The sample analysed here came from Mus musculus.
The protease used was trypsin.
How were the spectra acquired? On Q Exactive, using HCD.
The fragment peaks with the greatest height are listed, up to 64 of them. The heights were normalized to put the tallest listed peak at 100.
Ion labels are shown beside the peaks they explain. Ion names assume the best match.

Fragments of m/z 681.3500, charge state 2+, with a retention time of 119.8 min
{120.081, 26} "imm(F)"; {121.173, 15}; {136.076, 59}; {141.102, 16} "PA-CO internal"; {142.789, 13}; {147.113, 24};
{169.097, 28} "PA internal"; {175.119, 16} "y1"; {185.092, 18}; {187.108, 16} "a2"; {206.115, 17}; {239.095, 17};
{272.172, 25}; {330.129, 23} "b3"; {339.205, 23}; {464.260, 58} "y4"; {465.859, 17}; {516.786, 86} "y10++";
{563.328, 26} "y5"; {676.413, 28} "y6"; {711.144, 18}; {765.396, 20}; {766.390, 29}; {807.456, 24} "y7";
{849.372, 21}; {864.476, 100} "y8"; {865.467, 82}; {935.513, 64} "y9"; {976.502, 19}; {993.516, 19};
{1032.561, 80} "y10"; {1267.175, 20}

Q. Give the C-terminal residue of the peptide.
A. Arginine [R].

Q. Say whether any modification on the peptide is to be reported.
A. The answer is no.

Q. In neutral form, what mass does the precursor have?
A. The calculation (m/z − 1.00728) × 2 returns 1360.685 Da.

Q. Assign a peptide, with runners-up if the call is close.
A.
1) VDDPAGMLVAAFR (confidence 0.99)

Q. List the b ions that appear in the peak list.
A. b3.

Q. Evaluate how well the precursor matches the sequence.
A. The error is +3.3 ppm relative to the theoretical m/z of 681.3477.

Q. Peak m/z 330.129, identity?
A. m/z 330.129 is due to b3, that is, the first 3 residues (VDD), charge 1+.